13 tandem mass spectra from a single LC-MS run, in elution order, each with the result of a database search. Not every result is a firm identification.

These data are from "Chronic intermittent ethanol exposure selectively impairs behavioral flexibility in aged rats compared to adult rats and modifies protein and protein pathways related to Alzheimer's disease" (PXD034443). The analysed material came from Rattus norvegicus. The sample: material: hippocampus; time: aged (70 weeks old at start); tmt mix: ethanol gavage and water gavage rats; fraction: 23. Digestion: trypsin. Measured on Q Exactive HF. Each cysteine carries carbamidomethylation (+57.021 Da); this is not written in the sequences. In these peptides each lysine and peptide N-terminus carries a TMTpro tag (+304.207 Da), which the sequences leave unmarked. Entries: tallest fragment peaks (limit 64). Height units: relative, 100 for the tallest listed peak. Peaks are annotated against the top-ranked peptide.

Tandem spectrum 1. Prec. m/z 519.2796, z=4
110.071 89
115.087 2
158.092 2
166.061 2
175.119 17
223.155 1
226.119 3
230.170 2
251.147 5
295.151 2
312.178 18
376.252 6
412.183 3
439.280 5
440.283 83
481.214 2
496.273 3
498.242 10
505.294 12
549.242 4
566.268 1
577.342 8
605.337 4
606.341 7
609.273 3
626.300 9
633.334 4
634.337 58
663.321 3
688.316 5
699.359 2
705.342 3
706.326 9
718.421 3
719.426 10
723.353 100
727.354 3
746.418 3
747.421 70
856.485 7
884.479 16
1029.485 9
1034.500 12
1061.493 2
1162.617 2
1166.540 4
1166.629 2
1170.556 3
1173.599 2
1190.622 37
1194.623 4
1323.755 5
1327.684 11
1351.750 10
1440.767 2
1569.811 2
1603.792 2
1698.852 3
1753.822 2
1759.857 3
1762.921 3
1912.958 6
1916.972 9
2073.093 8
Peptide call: unassigned

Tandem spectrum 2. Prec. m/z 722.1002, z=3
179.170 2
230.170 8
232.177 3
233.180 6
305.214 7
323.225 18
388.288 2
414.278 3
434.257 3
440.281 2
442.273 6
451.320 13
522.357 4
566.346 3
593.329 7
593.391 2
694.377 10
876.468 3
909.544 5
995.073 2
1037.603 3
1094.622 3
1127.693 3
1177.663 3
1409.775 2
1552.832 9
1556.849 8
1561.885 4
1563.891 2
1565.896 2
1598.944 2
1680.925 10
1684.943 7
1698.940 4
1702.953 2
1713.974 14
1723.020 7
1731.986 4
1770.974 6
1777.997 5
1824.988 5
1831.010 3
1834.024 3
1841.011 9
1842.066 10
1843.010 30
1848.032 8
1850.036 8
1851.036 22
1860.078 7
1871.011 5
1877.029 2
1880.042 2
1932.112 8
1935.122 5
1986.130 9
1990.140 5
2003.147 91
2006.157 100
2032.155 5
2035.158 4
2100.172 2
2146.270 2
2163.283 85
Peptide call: not identified

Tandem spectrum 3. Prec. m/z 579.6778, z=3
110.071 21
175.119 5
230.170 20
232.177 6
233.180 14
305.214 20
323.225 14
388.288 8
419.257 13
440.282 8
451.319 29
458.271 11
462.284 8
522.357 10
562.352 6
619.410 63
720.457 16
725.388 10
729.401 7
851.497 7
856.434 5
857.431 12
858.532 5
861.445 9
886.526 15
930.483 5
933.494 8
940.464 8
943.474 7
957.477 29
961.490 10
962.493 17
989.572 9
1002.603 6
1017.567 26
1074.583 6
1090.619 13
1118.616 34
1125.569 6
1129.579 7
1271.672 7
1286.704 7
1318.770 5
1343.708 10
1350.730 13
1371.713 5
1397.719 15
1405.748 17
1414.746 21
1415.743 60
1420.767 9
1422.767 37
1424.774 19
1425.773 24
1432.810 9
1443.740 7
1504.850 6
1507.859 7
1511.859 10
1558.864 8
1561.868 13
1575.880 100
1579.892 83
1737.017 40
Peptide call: none found

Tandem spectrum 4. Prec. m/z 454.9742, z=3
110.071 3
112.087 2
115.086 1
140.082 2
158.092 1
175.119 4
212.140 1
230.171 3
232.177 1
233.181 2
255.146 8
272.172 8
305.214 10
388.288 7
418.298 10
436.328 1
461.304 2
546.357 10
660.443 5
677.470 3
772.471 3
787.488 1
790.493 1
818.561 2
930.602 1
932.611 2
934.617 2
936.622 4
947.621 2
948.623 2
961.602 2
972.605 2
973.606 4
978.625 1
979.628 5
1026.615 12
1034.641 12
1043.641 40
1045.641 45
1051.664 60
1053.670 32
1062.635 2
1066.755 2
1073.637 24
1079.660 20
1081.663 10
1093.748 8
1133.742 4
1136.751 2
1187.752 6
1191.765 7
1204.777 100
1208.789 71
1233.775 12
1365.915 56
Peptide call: unassigned

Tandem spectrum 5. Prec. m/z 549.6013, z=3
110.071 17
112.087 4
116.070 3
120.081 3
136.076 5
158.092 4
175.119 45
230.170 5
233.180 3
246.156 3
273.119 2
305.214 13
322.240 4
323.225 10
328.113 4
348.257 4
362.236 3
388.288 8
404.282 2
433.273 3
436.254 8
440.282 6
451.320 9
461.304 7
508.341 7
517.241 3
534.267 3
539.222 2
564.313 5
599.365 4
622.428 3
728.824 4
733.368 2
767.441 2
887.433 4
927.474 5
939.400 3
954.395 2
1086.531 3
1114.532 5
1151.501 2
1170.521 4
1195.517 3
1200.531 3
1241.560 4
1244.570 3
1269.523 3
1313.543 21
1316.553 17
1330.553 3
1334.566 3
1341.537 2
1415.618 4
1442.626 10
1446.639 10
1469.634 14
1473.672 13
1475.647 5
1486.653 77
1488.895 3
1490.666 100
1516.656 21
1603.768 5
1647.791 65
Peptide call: no confident match

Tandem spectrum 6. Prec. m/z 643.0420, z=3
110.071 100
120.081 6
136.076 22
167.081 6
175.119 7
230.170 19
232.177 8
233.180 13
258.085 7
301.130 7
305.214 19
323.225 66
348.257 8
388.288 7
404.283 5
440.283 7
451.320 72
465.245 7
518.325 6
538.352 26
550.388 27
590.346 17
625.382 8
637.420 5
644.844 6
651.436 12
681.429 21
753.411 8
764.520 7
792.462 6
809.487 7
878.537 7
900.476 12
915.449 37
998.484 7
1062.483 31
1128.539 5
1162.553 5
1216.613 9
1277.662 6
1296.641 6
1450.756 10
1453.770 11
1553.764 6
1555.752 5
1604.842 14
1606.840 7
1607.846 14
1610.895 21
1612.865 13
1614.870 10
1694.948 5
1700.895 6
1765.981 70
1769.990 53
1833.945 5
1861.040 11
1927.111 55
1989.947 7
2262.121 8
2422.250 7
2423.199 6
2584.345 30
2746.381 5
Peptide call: no peptide assigned

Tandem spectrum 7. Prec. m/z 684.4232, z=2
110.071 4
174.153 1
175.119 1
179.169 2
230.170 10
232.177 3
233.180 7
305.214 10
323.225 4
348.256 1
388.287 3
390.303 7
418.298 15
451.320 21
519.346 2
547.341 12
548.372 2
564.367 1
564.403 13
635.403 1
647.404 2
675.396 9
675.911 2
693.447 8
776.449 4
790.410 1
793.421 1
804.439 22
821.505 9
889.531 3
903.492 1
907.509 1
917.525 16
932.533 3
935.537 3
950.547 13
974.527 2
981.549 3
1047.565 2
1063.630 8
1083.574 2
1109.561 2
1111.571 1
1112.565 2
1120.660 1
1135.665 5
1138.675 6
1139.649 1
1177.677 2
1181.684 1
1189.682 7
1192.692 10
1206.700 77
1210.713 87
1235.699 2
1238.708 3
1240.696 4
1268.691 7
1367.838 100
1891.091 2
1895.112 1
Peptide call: unassigned

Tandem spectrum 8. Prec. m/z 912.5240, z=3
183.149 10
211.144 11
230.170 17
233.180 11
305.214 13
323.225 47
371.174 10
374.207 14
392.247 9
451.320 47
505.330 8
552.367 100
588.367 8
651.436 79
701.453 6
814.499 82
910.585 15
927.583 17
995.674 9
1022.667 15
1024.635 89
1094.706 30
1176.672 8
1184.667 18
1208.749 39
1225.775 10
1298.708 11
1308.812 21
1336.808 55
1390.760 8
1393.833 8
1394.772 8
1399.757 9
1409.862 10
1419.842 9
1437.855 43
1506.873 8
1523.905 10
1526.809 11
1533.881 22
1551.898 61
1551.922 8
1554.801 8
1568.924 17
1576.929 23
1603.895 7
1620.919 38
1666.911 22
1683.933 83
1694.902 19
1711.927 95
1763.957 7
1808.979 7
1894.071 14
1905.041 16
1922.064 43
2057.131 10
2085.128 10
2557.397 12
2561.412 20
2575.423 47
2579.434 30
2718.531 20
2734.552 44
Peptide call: unidentified

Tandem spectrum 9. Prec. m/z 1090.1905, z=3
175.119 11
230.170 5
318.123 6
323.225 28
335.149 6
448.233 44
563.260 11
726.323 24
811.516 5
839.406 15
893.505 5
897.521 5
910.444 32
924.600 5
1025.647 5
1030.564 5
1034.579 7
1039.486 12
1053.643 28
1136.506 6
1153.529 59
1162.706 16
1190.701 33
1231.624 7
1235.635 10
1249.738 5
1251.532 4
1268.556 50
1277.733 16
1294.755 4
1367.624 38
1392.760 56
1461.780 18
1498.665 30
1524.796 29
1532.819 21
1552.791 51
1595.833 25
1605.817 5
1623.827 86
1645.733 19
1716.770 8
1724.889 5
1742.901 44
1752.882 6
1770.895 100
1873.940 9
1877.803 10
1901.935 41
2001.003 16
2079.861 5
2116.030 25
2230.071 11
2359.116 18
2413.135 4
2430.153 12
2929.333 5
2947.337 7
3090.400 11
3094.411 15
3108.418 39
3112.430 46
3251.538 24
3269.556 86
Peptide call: none found

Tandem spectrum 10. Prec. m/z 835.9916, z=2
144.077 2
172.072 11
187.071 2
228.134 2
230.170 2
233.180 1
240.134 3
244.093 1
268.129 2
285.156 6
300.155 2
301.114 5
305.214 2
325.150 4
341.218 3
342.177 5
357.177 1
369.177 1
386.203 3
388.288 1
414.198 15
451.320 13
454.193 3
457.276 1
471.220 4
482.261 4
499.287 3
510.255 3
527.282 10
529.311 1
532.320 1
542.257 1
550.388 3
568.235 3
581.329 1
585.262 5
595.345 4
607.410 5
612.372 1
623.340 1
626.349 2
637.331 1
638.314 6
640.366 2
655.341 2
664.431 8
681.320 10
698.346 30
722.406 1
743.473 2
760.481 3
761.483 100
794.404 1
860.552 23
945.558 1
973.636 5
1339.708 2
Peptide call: unidentified

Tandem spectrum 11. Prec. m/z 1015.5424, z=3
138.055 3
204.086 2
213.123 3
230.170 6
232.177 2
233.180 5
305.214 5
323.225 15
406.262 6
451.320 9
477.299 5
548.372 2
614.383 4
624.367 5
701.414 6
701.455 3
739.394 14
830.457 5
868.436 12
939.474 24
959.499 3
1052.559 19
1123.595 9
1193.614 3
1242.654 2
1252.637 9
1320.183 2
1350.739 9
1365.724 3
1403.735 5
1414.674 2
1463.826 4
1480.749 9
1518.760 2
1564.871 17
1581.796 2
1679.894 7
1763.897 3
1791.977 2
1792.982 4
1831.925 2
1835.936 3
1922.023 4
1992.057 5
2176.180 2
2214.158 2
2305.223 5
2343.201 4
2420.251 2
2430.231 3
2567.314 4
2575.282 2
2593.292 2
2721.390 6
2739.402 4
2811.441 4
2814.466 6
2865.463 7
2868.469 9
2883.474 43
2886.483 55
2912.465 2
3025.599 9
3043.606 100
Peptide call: unassigned

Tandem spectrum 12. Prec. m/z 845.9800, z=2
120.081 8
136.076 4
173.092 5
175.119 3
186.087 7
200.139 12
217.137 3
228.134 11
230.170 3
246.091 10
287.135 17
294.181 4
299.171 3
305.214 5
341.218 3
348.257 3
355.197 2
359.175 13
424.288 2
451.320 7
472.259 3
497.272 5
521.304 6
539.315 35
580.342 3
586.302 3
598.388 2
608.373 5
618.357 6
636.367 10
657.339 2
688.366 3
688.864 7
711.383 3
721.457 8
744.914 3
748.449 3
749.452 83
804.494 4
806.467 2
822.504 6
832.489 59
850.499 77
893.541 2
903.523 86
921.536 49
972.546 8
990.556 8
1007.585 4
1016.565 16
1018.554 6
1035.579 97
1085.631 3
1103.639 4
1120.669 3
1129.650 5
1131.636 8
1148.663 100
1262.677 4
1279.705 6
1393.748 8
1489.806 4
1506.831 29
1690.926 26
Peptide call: no reliable match

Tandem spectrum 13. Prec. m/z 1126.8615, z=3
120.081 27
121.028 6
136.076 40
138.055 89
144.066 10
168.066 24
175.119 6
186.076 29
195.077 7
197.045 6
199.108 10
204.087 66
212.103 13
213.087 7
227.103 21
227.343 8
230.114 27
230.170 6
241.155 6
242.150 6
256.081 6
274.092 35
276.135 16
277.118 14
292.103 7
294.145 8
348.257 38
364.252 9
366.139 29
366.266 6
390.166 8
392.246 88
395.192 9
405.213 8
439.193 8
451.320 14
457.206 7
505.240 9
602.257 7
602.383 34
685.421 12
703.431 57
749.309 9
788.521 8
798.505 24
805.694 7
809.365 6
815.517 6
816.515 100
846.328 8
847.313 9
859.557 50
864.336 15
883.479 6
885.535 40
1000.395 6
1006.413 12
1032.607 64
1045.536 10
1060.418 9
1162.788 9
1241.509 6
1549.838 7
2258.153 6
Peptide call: none found